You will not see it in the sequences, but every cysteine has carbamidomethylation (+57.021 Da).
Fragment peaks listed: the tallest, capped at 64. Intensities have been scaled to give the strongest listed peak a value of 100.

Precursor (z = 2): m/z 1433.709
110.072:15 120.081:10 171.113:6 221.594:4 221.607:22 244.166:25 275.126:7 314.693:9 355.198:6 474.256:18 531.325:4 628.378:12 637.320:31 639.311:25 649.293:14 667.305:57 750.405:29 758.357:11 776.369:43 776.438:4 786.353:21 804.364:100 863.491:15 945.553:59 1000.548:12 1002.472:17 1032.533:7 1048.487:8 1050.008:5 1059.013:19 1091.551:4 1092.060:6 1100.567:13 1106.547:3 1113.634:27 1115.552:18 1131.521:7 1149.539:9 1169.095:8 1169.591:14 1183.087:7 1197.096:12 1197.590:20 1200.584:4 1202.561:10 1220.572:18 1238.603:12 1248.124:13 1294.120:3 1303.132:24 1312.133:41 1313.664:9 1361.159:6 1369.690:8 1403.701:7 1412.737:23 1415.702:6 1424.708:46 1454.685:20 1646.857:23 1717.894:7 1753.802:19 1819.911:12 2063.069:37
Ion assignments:
y2 +PK 244.166
y4 +TE 474.256
y5 +Y 637.320
y6 +L 750.405
y7 +L 863.491
y8 +H 1000.548
y9 +I 1113.634
y12 +PSD 1412.737
y14 +PH 1646.857
y15 +A 1717.894
y18 +PFT 2063.069
y19++ +H 1100.567
y20++ +H 1169.095
y22++ +SA 1248.124
b6 667.305
b7 +H 804.364
b9 +PF 1048.487
b10 +T 1149.539
b11 +A 1220.572
b13 +PH 1454.685
b14++ +P 776.369
b16 +SD 1753.802
b18++ +IH 1002.472
b19++ +L 1059.013
b20++ +L 1115.552
b21++ +Y 1197.096
b23++ +TE 1312.133
y3-H2O 355.198
y19-H2O++ 1091.551
y19-NH3++ 1092.060
b6-H2O 649.293
b7-H2O 786.353
b10-H2O 1131.521
b11-H2O 1202.561
b19-H2O++ 1050.008
b20-H2O++ 1106.547
b22-H2O++ 1238.603
b23-H2O++ 1303.132
a6 639.311
prec-H2O++ 1424.708
internal HH 275.126
H immonium 110.072
F immonium 120.081
y20++ 13C 1169.591
b21++ 13C 1197.590
Possible peptides:
1. ELESAHHPFTAPHPSDIHLLYTEPK, 0.99
Modified residues: none
Formula: C131H192N34O39
Explained intensity: 82%
Cleavages seen: 16 of 24
Source protein: Aspartate--tRNA ligase, mitochondrial (DARS2, Q6PI48)
Species: Homo sapiens
Precursor neutral mass: 2865.403 Da
Residues whose order the peaks leave open: E1-E3, S4-A5, P8-F9, P12-H13, S15-D16, T22-E23, P24-K25

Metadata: The analysed material came from Homo sapiens. Experimental condition: material: kidney tissue; method: LC-MS/MS, Q Exactive HF. The protein sample was treated with trypsin for digestion. Fragmentation type: HCD.